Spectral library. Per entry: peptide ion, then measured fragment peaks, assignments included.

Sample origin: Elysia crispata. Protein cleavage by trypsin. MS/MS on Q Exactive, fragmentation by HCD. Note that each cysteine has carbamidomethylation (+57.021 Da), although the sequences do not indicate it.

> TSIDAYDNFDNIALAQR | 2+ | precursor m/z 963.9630
133.043 37
136.076 100 imm Y
136.083 12
147.112 19
159.092 42
168.796 18
171.077 22 b2-H2O
174.055 23
175.119 48 y1
178.065 19
189.087 46 b2
194.099 16
201.123 28 SI internal
214.118 21
217.082 21
229.120 16 ID internal
240.096 21
244.165 28
245.047 20
289.097 47
303.177 19 y2
339.130 29
356.408 21
357.190 27 y3-NH3
374.218 36 y3
429.676 20
441.495 19
481.647 21
487.303 29 y4
558.337 63 y5
711.491 23
785.469 57 y7
900.496 33 y8
1047.569 33 y9
1048.556 32
1134.014 26
1161.598 38 y10
1276.635 48 y11
1277.657 48
1439.698 48 y12
Estimated confidence: 99%